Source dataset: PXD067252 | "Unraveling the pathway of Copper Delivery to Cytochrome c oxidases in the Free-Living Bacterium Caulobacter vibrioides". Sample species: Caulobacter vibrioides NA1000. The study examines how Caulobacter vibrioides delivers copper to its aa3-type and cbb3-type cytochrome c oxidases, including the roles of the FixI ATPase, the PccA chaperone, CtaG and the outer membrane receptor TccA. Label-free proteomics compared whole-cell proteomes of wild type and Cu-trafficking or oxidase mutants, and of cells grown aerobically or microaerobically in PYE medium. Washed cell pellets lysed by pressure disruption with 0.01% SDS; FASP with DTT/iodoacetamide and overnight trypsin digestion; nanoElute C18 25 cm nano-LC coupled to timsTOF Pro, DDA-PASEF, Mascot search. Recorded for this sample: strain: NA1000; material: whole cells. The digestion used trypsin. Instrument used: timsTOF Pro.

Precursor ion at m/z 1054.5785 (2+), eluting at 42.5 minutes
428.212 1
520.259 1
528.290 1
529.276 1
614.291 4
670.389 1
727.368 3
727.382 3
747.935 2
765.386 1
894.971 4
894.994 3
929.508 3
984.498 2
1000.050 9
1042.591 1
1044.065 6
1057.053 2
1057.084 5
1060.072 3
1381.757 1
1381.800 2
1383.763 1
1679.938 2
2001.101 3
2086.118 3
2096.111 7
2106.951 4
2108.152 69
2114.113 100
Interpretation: AQIDWIPLEIGSVRPTQGK [90%]
Mods: none | Elemental formula: C95H154N26O28 | Calculated mass: 2107.1426 Da | Error: -0.1 ppm | Matched intensity: 34% | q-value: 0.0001
Labelled peaks: 2108.152 = precursor, 614.291 = b5, 727.382 = b6, 929.508 = y9, 1381.800 = y13, 747.935 = y14 2+, 428.212 = b4, 1042.591 = y10